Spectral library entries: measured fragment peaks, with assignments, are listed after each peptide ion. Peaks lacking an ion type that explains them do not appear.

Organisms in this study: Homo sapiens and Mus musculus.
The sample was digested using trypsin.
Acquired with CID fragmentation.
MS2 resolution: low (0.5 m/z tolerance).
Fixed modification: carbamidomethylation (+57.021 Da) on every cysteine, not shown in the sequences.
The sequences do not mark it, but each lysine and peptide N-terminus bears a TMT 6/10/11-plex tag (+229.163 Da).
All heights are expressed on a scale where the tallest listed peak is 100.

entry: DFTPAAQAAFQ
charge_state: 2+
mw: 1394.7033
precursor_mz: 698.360
mz: [277.13, 294.25, 365.24, 436.25, 492.32, 564.24, 593.35, 635.21, 761.37, 803.47, 832.47, 960.55, 961.45, 1031.50, 1102.55, 1249.68]
rel_int: [4, 58, 9, 34, 9, 25, 51, 9, 15, 43, 26, 57, 4, 19, 100, 40]
ion: ["y2-NH3", "y2", "y3", "y4", "b2", "y5", "b3", "y6", "b5", "y8", "b6", "b7", "b7 13C", "b8", "b9", "b10"]
Conf.: almost certain